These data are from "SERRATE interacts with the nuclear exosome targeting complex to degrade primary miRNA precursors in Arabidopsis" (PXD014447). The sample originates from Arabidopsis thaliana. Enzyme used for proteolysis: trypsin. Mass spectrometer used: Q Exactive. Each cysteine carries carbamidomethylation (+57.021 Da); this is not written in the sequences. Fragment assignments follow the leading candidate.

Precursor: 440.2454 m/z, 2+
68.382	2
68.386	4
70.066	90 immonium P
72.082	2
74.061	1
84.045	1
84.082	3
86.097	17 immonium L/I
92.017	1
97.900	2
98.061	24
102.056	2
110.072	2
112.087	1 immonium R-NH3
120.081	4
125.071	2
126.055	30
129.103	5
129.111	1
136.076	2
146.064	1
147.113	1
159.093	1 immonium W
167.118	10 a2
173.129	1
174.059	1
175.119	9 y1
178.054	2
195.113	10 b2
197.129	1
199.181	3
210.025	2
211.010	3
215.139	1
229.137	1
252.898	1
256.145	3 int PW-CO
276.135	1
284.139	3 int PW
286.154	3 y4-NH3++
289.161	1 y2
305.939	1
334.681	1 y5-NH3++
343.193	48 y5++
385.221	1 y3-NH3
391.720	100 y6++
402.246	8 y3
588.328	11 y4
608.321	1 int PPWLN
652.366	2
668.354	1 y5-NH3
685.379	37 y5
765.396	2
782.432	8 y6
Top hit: PPPWLNR
Match confidence: secure
Not ruled out: none
PTMs: none | Formula: C42H62N12O9 | Explained intensity: 76% | Backbone bonds with an ion: 6 of 6 | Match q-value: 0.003 | Observed mass: 878.476 Da